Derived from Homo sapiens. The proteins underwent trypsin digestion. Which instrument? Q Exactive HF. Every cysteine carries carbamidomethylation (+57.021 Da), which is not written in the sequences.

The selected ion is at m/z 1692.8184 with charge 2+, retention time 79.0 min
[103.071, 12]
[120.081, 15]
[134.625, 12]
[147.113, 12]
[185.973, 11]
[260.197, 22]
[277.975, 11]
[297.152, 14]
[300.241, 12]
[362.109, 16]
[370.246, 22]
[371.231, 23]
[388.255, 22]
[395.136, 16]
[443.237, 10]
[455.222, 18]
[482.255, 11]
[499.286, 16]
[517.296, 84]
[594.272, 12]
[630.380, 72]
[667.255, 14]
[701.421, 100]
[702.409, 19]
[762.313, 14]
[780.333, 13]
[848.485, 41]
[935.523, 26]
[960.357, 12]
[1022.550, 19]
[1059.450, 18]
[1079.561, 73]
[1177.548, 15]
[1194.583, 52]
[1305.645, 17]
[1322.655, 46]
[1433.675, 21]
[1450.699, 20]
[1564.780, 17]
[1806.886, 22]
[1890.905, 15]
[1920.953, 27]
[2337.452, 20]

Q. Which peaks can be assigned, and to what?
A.
  147.113 y1
  260.197 y2
  388.255 y3
  517.296 y4
  630.380 y5
  701.421 y6
  848.485 y7
  935.523 y8
  1022.550 y9
  1079.561 y10
  1194.583 y11
  1322.655 y12
  1450.699 y13
  1806.886 y16
  780.333 b7
  370.246 y3-H2O
  371.231 y3-NH3
  499.286 y4-H2O
  1305.645 y12-NH3
  1433.675 y13-NH3
  297.152 b3-H2O
  762.313 b7-H2O
  362.109 int. NSC
  395.136 int. SCF
  120.081 imm(F)

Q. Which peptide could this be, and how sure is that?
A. {"INSCFSANTVEEIIENLQQDGSSFALEQLK": "99%"}

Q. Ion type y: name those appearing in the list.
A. y1, y2, y3, y4, y5, y6, y7, y8, y9, y10, y11, y12, y13 and y16.